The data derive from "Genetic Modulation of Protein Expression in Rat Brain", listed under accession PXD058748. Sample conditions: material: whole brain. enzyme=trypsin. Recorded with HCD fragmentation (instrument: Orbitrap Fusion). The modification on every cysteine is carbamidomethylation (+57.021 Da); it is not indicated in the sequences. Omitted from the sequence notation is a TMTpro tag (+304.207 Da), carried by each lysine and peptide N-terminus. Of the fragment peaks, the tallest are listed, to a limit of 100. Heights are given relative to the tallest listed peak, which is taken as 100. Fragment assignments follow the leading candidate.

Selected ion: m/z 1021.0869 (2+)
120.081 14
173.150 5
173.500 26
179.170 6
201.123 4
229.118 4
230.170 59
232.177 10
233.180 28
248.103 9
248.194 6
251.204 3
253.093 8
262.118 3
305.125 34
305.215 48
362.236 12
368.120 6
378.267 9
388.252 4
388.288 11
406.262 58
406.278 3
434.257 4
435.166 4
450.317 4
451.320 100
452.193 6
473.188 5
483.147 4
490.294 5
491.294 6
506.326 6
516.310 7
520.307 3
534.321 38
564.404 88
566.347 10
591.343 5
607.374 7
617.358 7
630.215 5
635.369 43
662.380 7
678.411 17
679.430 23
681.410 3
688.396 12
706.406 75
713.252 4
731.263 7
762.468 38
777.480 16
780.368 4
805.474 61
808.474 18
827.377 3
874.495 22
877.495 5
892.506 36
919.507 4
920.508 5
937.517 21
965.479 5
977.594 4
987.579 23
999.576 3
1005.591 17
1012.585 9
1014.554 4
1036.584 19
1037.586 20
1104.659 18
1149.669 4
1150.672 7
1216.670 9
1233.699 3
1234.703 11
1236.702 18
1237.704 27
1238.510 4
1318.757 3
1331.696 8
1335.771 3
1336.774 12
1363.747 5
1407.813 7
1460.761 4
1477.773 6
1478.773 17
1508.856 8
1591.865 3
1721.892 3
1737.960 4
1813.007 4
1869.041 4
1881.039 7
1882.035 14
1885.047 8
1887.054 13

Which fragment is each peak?
451.320 y1 | 564.404 y2 | 679.430 y3 | 808.474 y4 | 937.517 y5 | 1036.584 y6 | 1149.669 y7 | 1236.702 y8 | 1335.771 y9 | 406.262 b1 | 534.321 b2 | 635.369 b3 | 706.406 b4 | 805.474 b5 | 892.506 b6 | 1005.591 b7 | 1104.659 b8 | 1233.699 b9 | 1477.773 b11 | 919.507 y5-H2O | 516.310 b2-H2O | 617.358 b3-H2O | 688.396 b4-H2O | 874.495 b6-H2O | 987.579 b7-H2O | 1216.670 b9-NH3 | 378.267 a1 | 506.326 a2 | 607.374 a3 | 678.411 a4 | 777.480 a5 | 977.594 a7 | 201.123 SI internal | 229.118 VE internal | 473.188 VEED internal | 305.215 intact tag | 920.508 y5-H2O iso1 | 1037.586 y6 iso1 | 1237.704 y8 iso1

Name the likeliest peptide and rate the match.
TQTAVSIVEEDLK (confidence 0.99)

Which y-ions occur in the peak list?
y1, y2, y3, y4, y5, y6, y7, y8 and y9.

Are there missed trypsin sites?
No missed sites.

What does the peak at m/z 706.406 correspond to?
m/z 706.406 is labelled b4, which refers to the first 4 residues (TQTA), charge 1+.

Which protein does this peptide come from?
MIA SH3 domain ER export factor 3 (Mia3, A0ABK0LMS4), residues 1526 to 1538.